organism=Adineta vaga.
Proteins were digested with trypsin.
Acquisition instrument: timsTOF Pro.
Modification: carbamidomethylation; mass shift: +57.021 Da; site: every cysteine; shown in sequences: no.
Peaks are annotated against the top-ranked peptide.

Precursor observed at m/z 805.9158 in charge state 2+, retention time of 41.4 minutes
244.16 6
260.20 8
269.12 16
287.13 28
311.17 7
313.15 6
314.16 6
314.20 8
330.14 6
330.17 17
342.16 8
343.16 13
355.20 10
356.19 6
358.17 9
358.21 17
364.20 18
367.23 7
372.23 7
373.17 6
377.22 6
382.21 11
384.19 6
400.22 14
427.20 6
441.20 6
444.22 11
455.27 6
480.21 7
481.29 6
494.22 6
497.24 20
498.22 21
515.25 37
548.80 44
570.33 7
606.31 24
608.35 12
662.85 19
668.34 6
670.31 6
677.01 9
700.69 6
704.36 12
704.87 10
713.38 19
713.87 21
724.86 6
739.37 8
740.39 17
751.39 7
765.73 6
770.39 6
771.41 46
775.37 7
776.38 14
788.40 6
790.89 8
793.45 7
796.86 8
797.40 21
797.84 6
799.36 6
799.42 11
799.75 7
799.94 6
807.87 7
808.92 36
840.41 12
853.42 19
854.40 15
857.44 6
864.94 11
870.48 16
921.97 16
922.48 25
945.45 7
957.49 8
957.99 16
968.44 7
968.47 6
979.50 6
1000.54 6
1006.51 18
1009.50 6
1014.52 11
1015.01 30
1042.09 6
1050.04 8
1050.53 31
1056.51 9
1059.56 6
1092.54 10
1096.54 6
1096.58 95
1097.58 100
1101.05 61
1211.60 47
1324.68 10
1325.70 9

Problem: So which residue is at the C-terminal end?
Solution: That is lysine (K).

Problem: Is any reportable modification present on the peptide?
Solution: Nope.

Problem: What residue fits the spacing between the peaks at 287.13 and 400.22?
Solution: The two peaks differ by 113.09; this matches leucine or isoleucine (L/I), residue mass 113.08.

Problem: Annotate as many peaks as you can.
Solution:
| m/z | ion |
|---|---|
| 358.21 | y3 +NPK |
| 608.35 | y5 +HL |
| 771.41 | y6 +Y |
| 870.48 | y7 +V |
| 1096.58 | y9 +PE |
| 548.80 | y9++ |
| 1211.60 | y10 +D |
| 606.31 | y10++ |
| 1324.68 | y11 +L |
| 662.85 | y11++ |
| 713.38 | y12++ +T |
| 770.39 | y13++ +N |
| 287.13 | b3 +ANT |
| 400.22 | b4 +L |
| 515.25 | b5 +D |
| 840.41 | b8 +PEV |
| 704.36 | y12-H2O++ |
| 269.12 | b3-H2O |
| 382.21 | b4-H2O |
| 497.24 | b5-H2O |
| 498.22 | b5-NH3 |
| 372.23 | a4 |
| 797.40 | p-NH3++ |
| 330.17 | int TLD |
| 441.20 | int DPEV |
| 713.87 | y12++ M+1 |
| 1097.58 | y9 M+1 |

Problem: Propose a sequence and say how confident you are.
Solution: ANTLDPEVYHLNPK, 99%

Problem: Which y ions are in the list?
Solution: y3, y5, y6, y7, y9, y10, y11, y12 and y13.

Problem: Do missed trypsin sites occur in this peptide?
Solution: Missed sites: 0.

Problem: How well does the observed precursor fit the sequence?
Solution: A theoretical m/z of 805.9123 puts the error at +4.4 ppm.

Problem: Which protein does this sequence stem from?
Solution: Choline/carnitine acyltransferase domain-containing protein (EDS130_LOCUS11355, A0A814XGM9, Adineta ricciae), residues 167 to 180; number of other genes with the same peptide: 10.